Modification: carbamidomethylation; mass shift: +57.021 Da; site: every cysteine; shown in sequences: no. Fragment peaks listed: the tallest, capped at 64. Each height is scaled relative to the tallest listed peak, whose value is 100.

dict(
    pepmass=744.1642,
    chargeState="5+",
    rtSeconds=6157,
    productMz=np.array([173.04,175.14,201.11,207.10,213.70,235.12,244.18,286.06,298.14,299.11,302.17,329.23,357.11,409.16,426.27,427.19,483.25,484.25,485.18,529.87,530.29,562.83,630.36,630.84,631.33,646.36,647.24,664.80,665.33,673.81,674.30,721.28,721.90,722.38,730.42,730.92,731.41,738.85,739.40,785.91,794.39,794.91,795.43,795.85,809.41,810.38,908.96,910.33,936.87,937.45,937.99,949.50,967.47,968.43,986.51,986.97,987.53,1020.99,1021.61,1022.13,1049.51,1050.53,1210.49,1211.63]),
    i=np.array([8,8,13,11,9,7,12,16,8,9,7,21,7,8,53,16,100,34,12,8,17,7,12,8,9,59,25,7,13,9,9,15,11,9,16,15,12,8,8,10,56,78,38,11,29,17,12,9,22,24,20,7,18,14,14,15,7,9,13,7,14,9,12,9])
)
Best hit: VTFHNKGQHPLSIQPMGVSFTAENEGTYYGPPGR, 0.99
Calculated mass: 3715.7842 Da
Mass error: +0.1 ppm
Cleavages seen: 18 of 33
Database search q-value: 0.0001
Protein: Ceruloplasmin (Cp, Q61147)
Location: 462-495
Measured neutral mass: 3715.785 Da
Residues whose order the peaks leave open: V1-T2, F3-H9, P10-L11, P15-M16, S19-E23, N24-E25, P32-G33
Peak assignments:
173.04 → a2
175.14 → y1
201.11 → b2
213.70 → y4^2
329.23 → y3
409.16 → y4-NH3
426.27 → y4
427.19 → y4+i
483.25 → y5
484.25 → y5+i
630.36 → b11^2
646.36 → y6
647.24 → y6+i
673.81 → b12^2
730.42 → b13^2
794.91 → b14^2
809.41 → y7
810.38 → y7+i
908.96 → b16^2
910.33 → y8
937.45 → b17^2
949.50 → y9-H2O
967.47 → y9
968.43 → y9+i
986.97 → b18^2
1020.99 → b19-H2O^2
1049.51 → b9
1050.53 → b9+i
1210.49 → y11
1211.63 → y11+i

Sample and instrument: The sample was obtained from Mus musculus. Enzyme used for proteolysis: trypsin. Fragment m/z values are accurate only to about 0.5.